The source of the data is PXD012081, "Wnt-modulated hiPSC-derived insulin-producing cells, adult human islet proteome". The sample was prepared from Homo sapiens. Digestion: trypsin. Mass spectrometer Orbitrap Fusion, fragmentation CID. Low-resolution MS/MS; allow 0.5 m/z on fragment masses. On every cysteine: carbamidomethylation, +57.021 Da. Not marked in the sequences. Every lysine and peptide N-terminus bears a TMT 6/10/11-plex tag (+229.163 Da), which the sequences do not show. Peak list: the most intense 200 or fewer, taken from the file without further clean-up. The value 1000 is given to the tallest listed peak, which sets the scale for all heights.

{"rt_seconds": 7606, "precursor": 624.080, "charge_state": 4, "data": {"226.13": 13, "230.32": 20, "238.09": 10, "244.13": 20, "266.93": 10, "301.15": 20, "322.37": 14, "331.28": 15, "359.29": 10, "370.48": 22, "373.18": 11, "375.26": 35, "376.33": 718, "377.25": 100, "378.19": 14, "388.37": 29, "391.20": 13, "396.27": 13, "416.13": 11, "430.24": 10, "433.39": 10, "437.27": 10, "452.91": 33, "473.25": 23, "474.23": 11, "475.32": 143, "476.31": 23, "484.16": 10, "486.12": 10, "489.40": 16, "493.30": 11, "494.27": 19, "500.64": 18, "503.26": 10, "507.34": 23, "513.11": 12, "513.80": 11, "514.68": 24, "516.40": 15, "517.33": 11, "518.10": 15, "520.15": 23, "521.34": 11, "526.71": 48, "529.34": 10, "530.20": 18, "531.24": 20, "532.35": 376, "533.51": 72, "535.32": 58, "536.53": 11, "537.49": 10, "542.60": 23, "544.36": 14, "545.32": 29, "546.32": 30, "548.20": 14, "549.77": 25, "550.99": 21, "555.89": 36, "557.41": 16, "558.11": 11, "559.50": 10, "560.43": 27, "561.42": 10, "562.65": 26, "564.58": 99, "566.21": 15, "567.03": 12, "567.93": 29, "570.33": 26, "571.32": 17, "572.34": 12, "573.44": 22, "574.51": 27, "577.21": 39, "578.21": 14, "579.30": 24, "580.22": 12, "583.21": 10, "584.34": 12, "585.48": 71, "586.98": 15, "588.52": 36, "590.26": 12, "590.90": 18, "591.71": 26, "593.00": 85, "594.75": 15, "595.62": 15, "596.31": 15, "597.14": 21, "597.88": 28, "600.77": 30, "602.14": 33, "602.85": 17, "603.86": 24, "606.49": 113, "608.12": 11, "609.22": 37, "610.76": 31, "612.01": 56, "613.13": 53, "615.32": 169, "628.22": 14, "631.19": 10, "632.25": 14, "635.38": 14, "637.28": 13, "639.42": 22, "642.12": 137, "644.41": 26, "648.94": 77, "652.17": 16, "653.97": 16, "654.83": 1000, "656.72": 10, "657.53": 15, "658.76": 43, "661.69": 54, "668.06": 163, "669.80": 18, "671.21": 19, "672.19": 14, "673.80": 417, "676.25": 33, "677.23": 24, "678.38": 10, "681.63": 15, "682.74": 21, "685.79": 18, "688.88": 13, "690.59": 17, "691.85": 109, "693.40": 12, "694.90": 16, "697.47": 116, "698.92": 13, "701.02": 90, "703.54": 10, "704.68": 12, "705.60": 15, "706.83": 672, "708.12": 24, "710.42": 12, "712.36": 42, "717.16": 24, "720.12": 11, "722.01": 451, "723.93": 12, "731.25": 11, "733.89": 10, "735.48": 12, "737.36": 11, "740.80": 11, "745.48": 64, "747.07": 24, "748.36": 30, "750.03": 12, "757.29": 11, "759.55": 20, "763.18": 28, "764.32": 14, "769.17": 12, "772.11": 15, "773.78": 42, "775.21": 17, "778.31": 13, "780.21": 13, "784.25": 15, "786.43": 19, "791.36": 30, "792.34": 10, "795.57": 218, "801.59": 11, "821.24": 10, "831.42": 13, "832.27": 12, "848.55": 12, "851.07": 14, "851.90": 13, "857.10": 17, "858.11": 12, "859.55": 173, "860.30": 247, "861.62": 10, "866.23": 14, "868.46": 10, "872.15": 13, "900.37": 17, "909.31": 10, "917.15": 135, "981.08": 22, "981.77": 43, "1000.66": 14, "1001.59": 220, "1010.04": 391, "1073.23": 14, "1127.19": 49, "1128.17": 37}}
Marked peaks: y1 +K at 376.33, y2 +V at 475.32, y3 +G at 532.35, y8 2+ at 606.49, b1 +A at 301.15, b6 at 791.36, b10 2+ at 642.12, b11 2+ +C at 722.01, b13 2+ +FE at 860.30, b14 2+ +N at 917.15, b16 2+ +EG at 1010.04, y11 2+ or b12 2+ at 795.57, y1 13C at 377.25, y2 13C at 476.31, y3 13C at 533.51, b6 13C at 792.34
Candidate: ANAAAYLQHLCFENEGVK
Confidence: secure, 99%
Calculated monoisotopic mass: 2492.2888 Da
Bond coverage: 9 of 17
Species: Homo sapiens
Precursor neutral mass: 2492.291 Da
Order not shown by the fragments: N2-Y6, L7-L10, F12-E13